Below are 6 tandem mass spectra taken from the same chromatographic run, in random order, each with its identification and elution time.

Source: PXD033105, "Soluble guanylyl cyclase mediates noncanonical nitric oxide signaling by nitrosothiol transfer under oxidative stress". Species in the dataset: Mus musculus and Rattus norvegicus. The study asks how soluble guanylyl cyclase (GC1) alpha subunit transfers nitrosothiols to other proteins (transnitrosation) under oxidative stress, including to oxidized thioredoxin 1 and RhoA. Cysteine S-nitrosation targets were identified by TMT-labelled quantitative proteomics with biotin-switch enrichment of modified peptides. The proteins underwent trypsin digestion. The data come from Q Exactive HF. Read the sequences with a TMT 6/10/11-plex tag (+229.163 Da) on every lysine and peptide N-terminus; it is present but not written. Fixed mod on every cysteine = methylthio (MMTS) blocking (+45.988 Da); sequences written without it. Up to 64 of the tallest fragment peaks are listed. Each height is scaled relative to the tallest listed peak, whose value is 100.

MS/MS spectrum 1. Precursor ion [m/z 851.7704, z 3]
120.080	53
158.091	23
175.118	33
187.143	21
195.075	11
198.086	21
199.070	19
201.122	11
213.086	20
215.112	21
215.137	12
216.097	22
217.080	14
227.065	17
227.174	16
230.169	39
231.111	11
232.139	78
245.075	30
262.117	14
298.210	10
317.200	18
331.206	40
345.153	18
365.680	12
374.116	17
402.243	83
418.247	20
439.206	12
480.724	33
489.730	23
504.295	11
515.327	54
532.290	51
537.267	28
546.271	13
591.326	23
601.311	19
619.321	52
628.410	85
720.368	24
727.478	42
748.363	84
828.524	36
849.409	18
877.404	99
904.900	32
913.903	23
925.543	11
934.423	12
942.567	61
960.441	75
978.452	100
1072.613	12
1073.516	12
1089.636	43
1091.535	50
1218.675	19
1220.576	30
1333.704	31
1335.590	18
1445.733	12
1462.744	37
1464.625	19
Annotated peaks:
* 175.118 = y1
* 232.139 = y2
* 331.206 = y3
* 402.243 = y4
* 515.327 = y5
* 628.410 = y6
* 727.478 = y7
* 828.524 = y8
* 942.567 = y9
* 1089.636 = y10
* 1218.675 = y11
* 1333.704 = y12
* 1462.744 = y13
* 317.200 = b1
* 418.247 = b2
* 532.290 = b3
* 619.321 = b4
* 748.363 = b5
* 877.404 = b6
* 978.452 = b7
* 1091.535 = b8
* 1220.576 = b9
* 158.091 = y1-NH3
* 215.112 = y2-NH3
* 925.543 = y9-NH3
* 1072.613 = y10-NH3
* 601.311 = b4-H2O
* 960.441 = b7-H2O
* 1073.516 = b8-H2O
* 504.295 = a3
* 591.326 = a4
* 720.368 = a5
* 849.409 = a6
* 187.143 = TI-CO internal
* 198.086 = TN-H2O internal
* 199.070 = SE-H2O internal
* 201.122 = TV internal
* 215.137 = TI internal
* 216.097 = TN internal
* 217.080 = SE internal
* 227.065 = ED-H2O internal
* 227.174 = LL internal
* 245.075 = ED internal
* 262.117 = FN internal
* 298.210 = LLA internal
* 374.116 = EDE internal
* 120.080 = immonium F
* 230.169 = whole tag
Sequence: STNSEETIEDEFNTVLLAVGR [high, 90%]
Eluted at 173.7 min

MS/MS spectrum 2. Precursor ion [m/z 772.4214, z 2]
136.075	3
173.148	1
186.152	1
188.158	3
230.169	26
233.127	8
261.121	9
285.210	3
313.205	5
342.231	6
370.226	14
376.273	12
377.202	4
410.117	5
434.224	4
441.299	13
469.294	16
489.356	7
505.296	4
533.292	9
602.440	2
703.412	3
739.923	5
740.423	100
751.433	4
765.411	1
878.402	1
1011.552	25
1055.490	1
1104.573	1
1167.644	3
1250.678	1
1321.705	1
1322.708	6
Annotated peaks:
* 376.273 = y1
* 489.356 = y2
* 602.440 = y3
* 751.433 = y4
* 1011.552 = y6
* 1167.644 = y8
* 377.202 = b1
* 434.224 = b2
* 533.292 = b3
* 1055.490 = b7
* 370.226 = b2-CH4SO
* 469.294 = b3-CH4SO
* 878.402 = b6-CH4SO
* 1104.573 = b8-CH4SO
* 505.296 = a3
* 740.423 = precursor-CH4SO++
* 410.117 = PYC internal
* 136.075 = immonium Y
* 230.169 = whole tag
Sequence: M(ox)GVPYCIIK [very high, 99%]
Eluted at 166.0 min

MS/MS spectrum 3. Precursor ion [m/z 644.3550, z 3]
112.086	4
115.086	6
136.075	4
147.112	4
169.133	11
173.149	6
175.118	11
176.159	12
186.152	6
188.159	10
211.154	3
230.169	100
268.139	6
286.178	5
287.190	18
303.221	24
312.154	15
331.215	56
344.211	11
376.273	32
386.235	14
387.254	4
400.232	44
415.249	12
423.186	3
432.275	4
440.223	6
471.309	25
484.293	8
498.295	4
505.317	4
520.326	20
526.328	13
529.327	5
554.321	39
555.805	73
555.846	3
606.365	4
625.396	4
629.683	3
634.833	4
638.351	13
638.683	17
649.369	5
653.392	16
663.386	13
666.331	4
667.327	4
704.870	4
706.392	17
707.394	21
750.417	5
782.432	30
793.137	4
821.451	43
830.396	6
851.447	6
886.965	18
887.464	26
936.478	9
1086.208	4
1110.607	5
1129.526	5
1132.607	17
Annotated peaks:
* 376.273 = y1
* 505.317 = y2
* 606.365 = y3
* 663.386 = y4
* 750.417 = y5
* 821.451 = y6
* 936.478 = y7
* 1132.607 = y9
* 287.190 = b1
* 344.211 = b2
* 415.249 = b3
* 286.178 = b4++
* 400.232 = b6++
* 498.295 = b8++
* 1110.607 = b9
* 555.805 = b9++
* 634.833 = b11++
* 554.321 = b4-NH3
* 653.392 = b5-NH3
* 782.432 = b6-NH3
* 704.870 = b13-H2O++
* 387.254 = a3
* 638.351 = precursor-H2O+++
* 638.683 = precursor-NH3+++
* 312.154 = PVD internal
* 112.086 = immonium R-NH3
* 230.169 = whole tag
Sequence: GGARVEPVDASGTEK [very high, 99%]
Eluted at 75.1 min

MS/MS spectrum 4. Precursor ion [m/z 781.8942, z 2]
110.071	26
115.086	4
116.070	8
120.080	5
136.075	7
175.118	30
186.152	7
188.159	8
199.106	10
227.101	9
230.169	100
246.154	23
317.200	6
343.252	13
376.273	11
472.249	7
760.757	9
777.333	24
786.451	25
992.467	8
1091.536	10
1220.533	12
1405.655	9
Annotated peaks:
* 175.118 = y1
* 246.154 = y2
* 472.249 = y4
* 777.333 = y7
* 1220.533 = y12
* 343.252 = b1
* 786.451 = b6
* 992.467 = b8
* 1091.536 = b9
* 199.106 = PE-CO internal
* 227.101 = PE internal
* 230.169 = whole tag
Sequence: LGTVADCGVPEAR [very high, 99%]
Eluted at 154.4 min

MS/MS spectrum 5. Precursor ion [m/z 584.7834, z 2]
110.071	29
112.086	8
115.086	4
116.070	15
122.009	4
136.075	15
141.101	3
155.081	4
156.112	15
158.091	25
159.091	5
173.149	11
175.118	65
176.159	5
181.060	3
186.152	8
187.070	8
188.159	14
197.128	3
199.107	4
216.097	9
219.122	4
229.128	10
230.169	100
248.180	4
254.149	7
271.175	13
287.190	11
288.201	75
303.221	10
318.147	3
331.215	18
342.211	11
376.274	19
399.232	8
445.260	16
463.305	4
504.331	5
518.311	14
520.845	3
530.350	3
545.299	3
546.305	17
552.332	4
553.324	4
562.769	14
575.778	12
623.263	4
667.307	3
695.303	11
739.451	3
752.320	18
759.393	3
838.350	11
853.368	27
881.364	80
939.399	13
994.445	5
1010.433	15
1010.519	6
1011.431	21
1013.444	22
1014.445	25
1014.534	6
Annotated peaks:
* 175.118 = y1
* 288.201 = y2
* 623.263 = y5
* 838.350 = y7
* 331.215 = b1
* 445.260 = b2
* 546.305 = b3
* 695.303 = b4
* 752.320 = b5
* 881.364 = b6
* 994.445 = b7
* 158.091 = y1-NH3
* 271.175 = y2-NH3
* 399.232 = y3-H2O
* 303.221 = a1
* 518.311 = a3
* 667.307 = a4
* 853.368 = a6
* 575.778 = precursor-H2O++
* 187.070 = GE internal
* 216.097 = NT internal
* 112.086 = immonium R-NH3
* 230.169 = whole tag
Sequence: TNTCGELR [very high, 99%]
Eluted at 89.2 min

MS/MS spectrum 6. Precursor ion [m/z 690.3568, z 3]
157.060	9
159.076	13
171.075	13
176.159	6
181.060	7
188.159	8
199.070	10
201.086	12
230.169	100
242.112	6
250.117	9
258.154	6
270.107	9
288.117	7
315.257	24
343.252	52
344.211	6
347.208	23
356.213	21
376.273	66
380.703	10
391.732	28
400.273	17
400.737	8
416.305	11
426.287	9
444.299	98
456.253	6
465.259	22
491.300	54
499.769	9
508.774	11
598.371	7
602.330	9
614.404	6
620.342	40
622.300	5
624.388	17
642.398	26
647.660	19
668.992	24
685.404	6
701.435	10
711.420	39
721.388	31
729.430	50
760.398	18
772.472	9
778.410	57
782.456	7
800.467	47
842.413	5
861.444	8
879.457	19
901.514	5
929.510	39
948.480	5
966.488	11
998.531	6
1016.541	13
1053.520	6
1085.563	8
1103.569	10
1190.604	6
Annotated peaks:
* 376.273 = y1
* 491.300 = y2
* 620.342 = y3
* 721.388 = y4
* 778.410 = y5
* 879.457 = y6
* 966.488 = y7
* 1053.520 = y8
* 343.252 = b1
* 444.299 = b2
* 642.398 = b4
* 729.430 = b5
* 800.467 = b6
* 929.510 = b7
* 1016.541 = b8
* 1103.569 = b9
* 1190.604 = b10
* 602.330 = y3-H2O
* 760.398 = y5-H2O
* 380.703 = y5-H2O++
* 861.444 = y6-H2O
* 948.480 = y7-H2O
* 426.287 = b2-H2O
* 624.388 = b4-H2O
* 711.420 = b5-H2O
* 782.456 = b6-H2O
* 998.531 = b8-H2O
* 1085.563 = b9-H2O
* 315.257 = a1
* 416.305 = a2
* 614.404 = a4
* 701.435 = a5
* 772.472 = a6
* 901.514 = a7
* 159.076 = SA internal
* 201.086 = AE internal
* 270.107 = SAE-H2O internal
* 288.117 = SAE internal
* 230.169 = whole tag
Sequence: LTPTSAESSSTGTEDK [very high, 99%]
Eluted at 98.9 min